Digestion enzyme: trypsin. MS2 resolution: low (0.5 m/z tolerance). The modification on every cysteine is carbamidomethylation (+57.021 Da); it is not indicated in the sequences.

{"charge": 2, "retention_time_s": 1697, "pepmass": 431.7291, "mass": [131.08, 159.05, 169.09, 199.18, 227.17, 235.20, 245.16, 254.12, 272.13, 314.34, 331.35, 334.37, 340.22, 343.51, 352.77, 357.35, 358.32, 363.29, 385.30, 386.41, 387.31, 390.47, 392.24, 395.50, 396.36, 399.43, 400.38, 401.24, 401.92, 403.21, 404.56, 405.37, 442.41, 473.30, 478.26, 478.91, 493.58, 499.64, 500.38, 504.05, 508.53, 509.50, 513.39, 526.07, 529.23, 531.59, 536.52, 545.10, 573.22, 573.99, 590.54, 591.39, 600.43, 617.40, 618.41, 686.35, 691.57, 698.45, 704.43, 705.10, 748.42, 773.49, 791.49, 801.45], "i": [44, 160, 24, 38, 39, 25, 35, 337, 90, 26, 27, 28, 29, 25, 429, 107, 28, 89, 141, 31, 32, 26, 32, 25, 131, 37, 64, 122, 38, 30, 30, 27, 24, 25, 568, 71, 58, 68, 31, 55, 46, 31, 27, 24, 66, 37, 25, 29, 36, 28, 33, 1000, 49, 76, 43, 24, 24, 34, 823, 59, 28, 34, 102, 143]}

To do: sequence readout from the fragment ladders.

Since the precursor at m/z 431.7291 has charge 2+, its neutral mass is 861.444 Da.

Reading the y ions from the C-terminus, with water plus a proton (19.018) as the start:
y ion 363.29: +344.27 = a gap (residues unknown)
y ion 478.26: +114.97 = a gap consistent with D
y ion 591.39: +113.13 = L/I
y ion 704.43: +113.04 = L/I
y ion 791.49: +87.06 = S
Going from the last y ion to the whole peptide (MH+): 70.96 = A

b series (read from the N-terminus; start 1.007, a proton):
b2 159.05: +158.04 = tentatively A + S, or G + T, order unknown
b3 272.13: +113.08 = L/I
b4 385.30: +113.17 = L/I
b5 500.38: +115.08 = a gap consistent with D
How far from the last b ion to MH+ minus water? 344.06 = a gap (residues unknown)

These singly charged ions give only part of the sequence: ASLL<gap 115.08><gap 344.27>. I and L are not distinguished.

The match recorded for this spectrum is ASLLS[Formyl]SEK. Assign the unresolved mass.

S[Formyl] weighs 115.027, for the gap of 115.08.
SEK weighs 344.170, for the gap of 344.27.
Peptide mass: 861.444 Da (calculated).

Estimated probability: 90%
Peak annotations: 131.08 a2, 159.05 b2, 254.12 b3-H2O, 272.13 b3, 352.77 y6²⁺, 357.35 a4, 363.29 y3, 385.30 b4, 386.41 b4 isotope, 396.36 y7²⁺, 478.26 y4, 500.38 b5, 591.39 y5, 698.45 b7-H2O, 704.43 y6, 773.49 y7-H2O, 791.49 y7